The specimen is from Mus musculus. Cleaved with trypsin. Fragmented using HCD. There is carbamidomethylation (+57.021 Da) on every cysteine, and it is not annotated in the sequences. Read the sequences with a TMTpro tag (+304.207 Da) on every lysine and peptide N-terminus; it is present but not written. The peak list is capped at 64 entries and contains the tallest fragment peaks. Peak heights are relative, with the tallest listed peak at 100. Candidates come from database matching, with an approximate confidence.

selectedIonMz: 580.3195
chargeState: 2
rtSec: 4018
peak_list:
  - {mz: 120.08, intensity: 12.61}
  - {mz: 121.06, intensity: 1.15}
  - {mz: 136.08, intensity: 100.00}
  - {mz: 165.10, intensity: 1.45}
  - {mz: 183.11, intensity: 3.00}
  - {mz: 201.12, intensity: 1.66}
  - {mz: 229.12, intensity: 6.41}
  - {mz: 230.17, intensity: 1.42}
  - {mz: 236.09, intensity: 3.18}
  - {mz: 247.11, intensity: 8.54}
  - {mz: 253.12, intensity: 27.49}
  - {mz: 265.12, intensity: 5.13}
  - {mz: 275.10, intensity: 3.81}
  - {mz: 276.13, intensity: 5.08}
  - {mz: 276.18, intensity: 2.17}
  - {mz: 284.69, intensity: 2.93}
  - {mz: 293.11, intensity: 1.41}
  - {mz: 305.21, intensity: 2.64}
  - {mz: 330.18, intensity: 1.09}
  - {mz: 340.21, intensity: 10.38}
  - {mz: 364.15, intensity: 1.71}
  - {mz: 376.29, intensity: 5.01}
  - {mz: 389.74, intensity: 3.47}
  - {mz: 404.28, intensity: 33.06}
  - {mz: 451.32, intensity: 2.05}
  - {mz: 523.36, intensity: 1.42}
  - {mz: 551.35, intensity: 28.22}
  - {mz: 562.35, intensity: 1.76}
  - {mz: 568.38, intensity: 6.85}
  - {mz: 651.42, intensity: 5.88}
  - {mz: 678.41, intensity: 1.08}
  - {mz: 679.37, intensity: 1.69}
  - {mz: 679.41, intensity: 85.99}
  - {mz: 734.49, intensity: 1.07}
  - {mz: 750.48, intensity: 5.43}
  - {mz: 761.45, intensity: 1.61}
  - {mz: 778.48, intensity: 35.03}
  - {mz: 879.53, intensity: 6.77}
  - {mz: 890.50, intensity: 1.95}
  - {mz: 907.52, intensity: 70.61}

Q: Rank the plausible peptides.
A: VFQVEYA
Confidence: high, 95%

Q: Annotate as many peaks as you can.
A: 120.08 (imm F) | 136.08 (imm Y) | 201.12 (int(VE-CO)) | 229.12 (int(VE)) | 253.12 (y_2) | 265.12 (int(EY-CO)) | 275.10 (int(EY-H2O)) | 276.13 (int(FQ)) | 293.11 (int(EY)) | 305.21 (tag ion) | 364.15 (y_3-H2O) | 376.29 (a_1) | 404.28 (b_1) | 523.36 (a_2) | 551.35 (b_2) | 651.42 (a_3) | 679.41 (b_3) | 750.48 (a_4) | 761.45 (b_4-NH3) | 778.48 (b_4) | 879.53 (a_5) | 890.50 (b_5-NH3) | 907.52 (b_5)

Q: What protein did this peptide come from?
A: Proteasome subunit alpha type-3 (Psma3, O70435), residues 21 to 27.

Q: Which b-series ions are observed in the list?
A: b1, b2, b3, b4 and b5.